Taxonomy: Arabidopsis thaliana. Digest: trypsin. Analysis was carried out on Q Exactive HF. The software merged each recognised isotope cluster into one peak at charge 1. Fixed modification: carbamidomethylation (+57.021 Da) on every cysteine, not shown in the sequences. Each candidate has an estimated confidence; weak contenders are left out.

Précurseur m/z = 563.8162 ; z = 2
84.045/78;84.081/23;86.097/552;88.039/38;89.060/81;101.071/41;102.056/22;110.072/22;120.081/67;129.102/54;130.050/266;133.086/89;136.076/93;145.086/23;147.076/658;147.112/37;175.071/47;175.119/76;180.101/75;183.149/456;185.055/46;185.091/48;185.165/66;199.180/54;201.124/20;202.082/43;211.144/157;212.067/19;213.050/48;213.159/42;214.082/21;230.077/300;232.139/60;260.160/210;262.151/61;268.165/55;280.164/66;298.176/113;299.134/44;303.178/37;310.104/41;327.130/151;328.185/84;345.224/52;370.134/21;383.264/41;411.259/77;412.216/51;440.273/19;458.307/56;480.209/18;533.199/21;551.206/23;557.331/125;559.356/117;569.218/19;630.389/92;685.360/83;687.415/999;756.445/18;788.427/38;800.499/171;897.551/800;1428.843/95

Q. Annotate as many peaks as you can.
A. y1 +R = 175.119 | y2 +G = 232.139 | y3 +I = 345.224 | y4 +L = 458.307 | y5 +T = 559.356 | y6 +A = 630.389 | y7 +G = 687.415 | y8 +I = 800.499 | y9 +P = 897.551 | b2 +DN = 230.077 | b3 +P = 327.130 | y9-H2O²⁺ = 440.273 | b2-H2O = 212.067 | b2-NH3 = 213.050 | b3-NH3 = 310.104 | b5-NH3 = 480.209 | a1 = 88.039 | a2 = 202.082 | a3 = 299.134 | int(PI-CO) = 183.149 | int(PI) = 211.144 | int(PIG) = 268.165 | immonium L/I = 86.097

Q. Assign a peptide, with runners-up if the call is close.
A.
- DNPIGATLIGR | near certain

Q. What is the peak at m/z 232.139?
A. The peak at m/z 232.139 belongs to y2, i.e. the last 2 residues (GR), charge 1+.